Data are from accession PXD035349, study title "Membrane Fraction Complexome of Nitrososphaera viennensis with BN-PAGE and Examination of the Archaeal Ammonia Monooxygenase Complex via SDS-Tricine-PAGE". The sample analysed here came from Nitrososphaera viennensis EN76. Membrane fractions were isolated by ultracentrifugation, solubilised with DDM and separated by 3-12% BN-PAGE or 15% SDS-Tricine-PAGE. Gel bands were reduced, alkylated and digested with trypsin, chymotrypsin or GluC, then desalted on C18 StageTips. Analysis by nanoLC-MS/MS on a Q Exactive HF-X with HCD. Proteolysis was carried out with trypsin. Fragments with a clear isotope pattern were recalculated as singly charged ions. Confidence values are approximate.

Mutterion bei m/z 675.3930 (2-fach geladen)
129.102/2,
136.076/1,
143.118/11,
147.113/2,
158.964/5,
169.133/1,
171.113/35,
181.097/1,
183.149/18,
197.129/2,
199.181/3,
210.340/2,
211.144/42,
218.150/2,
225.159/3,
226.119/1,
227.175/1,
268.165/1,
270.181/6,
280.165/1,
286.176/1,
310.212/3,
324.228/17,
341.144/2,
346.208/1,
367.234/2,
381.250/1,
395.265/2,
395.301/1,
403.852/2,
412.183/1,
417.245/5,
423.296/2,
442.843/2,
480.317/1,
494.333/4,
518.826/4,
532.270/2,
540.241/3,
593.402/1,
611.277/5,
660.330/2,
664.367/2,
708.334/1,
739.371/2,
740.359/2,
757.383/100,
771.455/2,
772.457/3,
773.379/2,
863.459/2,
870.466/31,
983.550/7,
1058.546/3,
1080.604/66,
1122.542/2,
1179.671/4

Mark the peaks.
147.113,y1 +K
218.150,y2 +A
346.208,y3 +Q
417.245,y4 +A
532.270,y5 +D
660.330,y6 +Q
757.383,y7 +P
870.466,y8 +L
983.550,y9 +L
1080.604,y10 +P
1179.671,y11 +V
171.113,b2 +AV
270.181,b3 +V
367.234,b4 +P
480.317,b5 +L
593.402,b6 +L
129.102,y1-H2O
739.371,y7-H2O
740.359,y7-NH3
143.118,a2
169.133,internal-VP-CO
183.149,internal-PL-CO
197.129,internal-VP
199.181,internal-LL-CO
211.144,internal-PL
226.119,internal-PQ
227.175,internal-LL
310.212,internal-VPL
324.228,internal-PLL
341.144,internal-PQD
412.183,internal-PQDA
423.296,internal-VPLL
540.241,internal-PQDAQ
611.277,internal-PQDAQA
664.367,internal-PLLPQD

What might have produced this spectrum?
AVVPLLPQDAQAK [very high]

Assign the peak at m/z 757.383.
The ion y7 gives the peak at m/z 757.383; it corresponds to the last 7 residues (PQDAQAK), charge 1+.

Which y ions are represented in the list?
y1, y2, y3, y4, y5, y6, y7, y8, y9, y10 and y11.

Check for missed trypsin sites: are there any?
Missed sites: 0.